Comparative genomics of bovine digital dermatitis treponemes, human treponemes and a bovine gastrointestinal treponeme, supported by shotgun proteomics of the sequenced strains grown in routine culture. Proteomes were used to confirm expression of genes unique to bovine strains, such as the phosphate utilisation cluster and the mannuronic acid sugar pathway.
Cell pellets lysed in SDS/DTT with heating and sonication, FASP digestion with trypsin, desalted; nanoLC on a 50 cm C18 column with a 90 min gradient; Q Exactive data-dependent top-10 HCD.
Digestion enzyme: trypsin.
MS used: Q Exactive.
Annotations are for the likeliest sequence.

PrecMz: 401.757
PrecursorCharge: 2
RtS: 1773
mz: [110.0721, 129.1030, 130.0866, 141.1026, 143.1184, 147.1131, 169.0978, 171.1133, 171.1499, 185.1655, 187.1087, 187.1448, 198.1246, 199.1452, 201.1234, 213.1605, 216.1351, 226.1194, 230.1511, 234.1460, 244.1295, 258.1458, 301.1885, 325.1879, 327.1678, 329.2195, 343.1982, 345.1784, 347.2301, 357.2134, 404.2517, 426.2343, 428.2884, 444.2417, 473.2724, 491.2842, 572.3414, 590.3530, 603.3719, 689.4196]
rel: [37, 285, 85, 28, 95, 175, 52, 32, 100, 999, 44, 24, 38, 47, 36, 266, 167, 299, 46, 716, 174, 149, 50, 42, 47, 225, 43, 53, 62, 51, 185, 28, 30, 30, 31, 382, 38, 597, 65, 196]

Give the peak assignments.
147.11: y1 +K, 234.15: y2 +S, 347.23: y3 +I, 404.25: y4 +G, 491.28: y5 +S, 590.35: y6 +V, 689.42: y7 +V, 213.16: b2 +IV, 129.10: y1-H2O, 130.09: y1-NH3, 216.14: y2-H2O, 329.22: y3-H2O, 473.27: y5-H2O, 572.34: y6-H2O, 185.17: a2, 143.12: int(GI-CO), 169.10: int(VS-H2O), 171.11: int(GI), 171.15: int(VV-CO), 187.11: int(VS), 199.15: int(VV), 201.12: int(IS), 226.12: int(VSG-H2O), 244.13: int(VSG), 258.15: int(SGI), 343.20: int(VVSG), 345.18: int(SGIS), 357.21: int(VSGI)

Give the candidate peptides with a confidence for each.
IVVSGISK
Confidence: firm, 99%

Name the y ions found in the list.
y1, y2, y3, y4, y5, y6 and y7.